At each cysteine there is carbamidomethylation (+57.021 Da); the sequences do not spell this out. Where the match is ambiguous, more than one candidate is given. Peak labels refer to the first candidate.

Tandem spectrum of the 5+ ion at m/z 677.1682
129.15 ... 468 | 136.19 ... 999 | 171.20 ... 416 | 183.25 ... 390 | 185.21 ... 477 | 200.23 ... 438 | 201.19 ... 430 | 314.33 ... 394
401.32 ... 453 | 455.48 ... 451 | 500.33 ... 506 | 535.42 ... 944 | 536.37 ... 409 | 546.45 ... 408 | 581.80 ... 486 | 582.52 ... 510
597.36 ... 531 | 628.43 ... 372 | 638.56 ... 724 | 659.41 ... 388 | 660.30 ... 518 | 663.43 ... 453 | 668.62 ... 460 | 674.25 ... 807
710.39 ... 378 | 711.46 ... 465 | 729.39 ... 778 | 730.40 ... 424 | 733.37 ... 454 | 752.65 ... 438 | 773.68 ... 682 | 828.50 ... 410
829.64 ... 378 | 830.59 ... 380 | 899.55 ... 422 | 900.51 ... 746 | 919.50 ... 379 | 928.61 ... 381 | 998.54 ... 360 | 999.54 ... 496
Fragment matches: y5 (535.42); y6 (663.43); y22^3 (752.65); b6 (628.43); b7 (729.39); b8 (828.50); b9 (899.55); b10 (998.54); y1-H2O (129.15); y5 isotope (536.37); b7 isotope (730.40)
Ranking:
1) GKTDLITVAVEPTDSPVIAQALAGEEIKPGPHK (prob. 0.45)
2) GKTDLITVAVEPTDSPVIAQALAGEELKPGPHK (prob. 0.45)
Mass alone cannot separate the I and L versions.

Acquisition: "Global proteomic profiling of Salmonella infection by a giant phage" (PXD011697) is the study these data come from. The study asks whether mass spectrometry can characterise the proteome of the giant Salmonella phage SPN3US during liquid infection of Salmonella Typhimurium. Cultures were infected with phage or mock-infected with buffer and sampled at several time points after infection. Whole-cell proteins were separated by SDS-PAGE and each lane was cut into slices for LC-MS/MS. Conditions of this sample: organism: Salmonella enterica serovar Typhimurium; material: cells; medium: M9CA medium with glucose. Proteins were subjected to digestion with trypsin. The mass spectrometer used for acquisition was Orbitrap Fusion Lumos. The fragment scans are low resolution (about ±0.5 m/z).